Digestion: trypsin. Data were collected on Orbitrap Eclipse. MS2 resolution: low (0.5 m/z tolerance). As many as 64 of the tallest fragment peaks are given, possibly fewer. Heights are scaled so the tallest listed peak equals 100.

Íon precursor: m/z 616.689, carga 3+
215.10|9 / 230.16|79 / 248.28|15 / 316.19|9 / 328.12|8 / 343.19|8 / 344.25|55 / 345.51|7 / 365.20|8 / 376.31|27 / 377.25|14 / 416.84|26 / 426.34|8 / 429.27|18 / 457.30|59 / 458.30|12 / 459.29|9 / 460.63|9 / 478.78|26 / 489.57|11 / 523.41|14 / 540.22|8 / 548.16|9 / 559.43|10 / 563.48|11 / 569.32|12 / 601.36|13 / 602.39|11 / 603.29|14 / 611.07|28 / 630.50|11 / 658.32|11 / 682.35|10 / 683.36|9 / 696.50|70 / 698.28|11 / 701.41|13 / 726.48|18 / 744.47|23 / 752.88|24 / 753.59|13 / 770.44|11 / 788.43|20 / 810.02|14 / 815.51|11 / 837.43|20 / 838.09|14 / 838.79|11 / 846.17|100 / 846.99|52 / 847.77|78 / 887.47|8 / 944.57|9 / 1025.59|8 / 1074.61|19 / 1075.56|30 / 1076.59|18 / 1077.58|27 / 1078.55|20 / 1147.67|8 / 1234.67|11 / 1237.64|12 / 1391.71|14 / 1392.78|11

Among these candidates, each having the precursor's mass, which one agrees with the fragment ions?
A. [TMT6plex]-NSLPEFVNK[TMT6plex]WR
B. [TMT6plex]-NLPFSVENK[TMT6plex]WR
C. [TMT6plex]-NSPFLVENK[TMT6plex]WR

Option B, [TMT6plex]-NLPFSVENK[TMT6plex]WR. Ion types: b and y; matched: 8 for A, 12 for B and 7 for C.

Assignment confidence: firm, 99%
Peaks accounted for: 316.19 = a1, 343.19 = y2-H2O, 344.25 = b1, 416.84 = y4++, 426.34 = y8-H2O+++, 429.27 = a2, 457.30 = b2, 458.30 = b2 13C, 611.07 = p-H2O+++, 696.50 = y9++, 701.41 = b4, 752.88 = y10++, 770.44 = b5-H2O, 788.43 = b5, 815.51 = y4-NH3, 837.43 = b10++, 887.47 = b6, 1147.67 = y7, 1391.71 = y9, 1392.78 = y9 13C